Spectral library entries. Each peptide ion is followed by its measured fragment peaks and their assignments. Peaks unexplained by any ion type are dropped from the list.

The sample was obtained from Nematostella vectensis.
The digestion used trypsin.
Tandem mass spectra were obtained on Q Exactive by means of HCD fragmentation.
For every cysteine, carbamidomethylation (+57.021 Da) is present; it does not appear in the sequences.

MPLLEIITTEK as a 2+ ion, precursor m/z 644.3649
104.053 [999] imm M
129.102 [391] y1-H2O
147.112 [297] y1
201.105 [331] a2
258.145 [727] y2-H2O
342.184 [711] b3
478.254 [403] y4
578.844 [596] y10²⁺
704.417 [322] y6
833.460 [475] y7
946.542 [802] y8
1059.622 [317] y9
Estimated confidence: 99%

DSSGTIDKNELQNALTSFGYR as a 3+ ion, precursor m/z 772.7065
175.072 [78] a2
175.119 [150] y1
235.107 [85] int. SF
272.085 [77] b3-H2O
347.116 [226] b4
395.203 [153] y3
430.157 [67] b5-H2O
542.268 [155] y4
629.303 [302] y5
728.344 [151] b14-H2O²⁺
730.349 [999] y6
737.341 [254] b14²⁺
843.434 [816] y7
914.475 [231] y8
1028.514 [553] y9
1047.455 [231] b10
1156.565 [83] y10
Estimated confidence: 99%